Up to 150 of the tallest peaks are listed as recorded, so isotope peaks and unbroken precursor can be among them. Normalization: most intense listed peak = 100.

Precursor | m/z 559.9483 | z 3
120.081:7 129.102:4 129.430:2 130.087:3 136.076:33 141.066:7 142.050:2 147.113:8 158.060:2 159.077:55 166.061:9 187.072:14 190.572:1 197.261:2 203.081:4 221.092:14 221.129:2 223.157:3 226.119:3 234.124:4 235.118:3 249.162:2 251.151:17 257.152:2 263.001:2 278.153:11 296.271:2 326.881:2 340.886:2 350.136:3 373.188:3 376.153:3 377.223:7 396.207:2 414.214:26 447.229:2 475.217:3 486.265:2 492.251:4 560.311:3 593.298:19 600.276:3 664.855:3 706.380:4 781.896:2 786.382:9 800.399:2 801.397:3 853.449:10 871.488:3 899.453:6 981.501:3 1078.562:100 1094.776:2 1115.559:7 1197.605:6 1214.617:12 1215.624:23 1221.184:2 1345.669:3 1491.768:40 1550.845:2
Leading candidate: DAYIHPQFITDVMK 99%
Modifications: none
Chemical formula: C77H116N18O22S
Calculated monoisotopic mass: 1676.8232 Da
Precursor mass error: -0.1 ppm
Backbone bonds with an ion: 13 of 13
Neutral mass: 1676.823 Da
Order not fixed by the main ion series: none
What each peak is: 1078.562 -> y(9); 159.077 -> a(2); 1491.768 -> y(12); 136.076 -> Imm-Y; 414.214 -> int. YIH; 1215.624 -> y(10); 593.298 -> y(5); 251.151 -> int. IH; 187.072 -> b(2); 278.153 -> y(2); 853.449 -> y(7); 147.113 -> y(1); 377.223 -> y(3); 120.081 -> Imm-F; 1197.605 -> y(10)-18; 706.380 -> y(6); 129.102 -> y(1)-18; 492.251 -> y(4); 373.188 -> int. PQF; 235.118 -> int. HP; 664.855 -> y(11)^2; 981.501 -> y(8); 350.136 -> b(3); 475.217 -> y(4)-17; 130.087 -> y(1)-17; 223.157 -> int. IH-28; 226.119 -> int. PQ; 600.276 -> b(5); 781.896 -> y(13)^2

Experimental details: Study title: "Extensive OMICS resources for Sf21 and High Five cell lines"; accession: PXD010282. The study's record names Spodoptera frugiperda and Trichoplusia ni. Sample details: strain: High Five; material: cells; extract: tryptic peptides, high pH reversed-phase prefractionated; method: MaxQuant Andromeda peak list, HCD FTMS. Cleaved with trypsin. Fragments with a clear isotope pattern were recalculated as singly charged ions.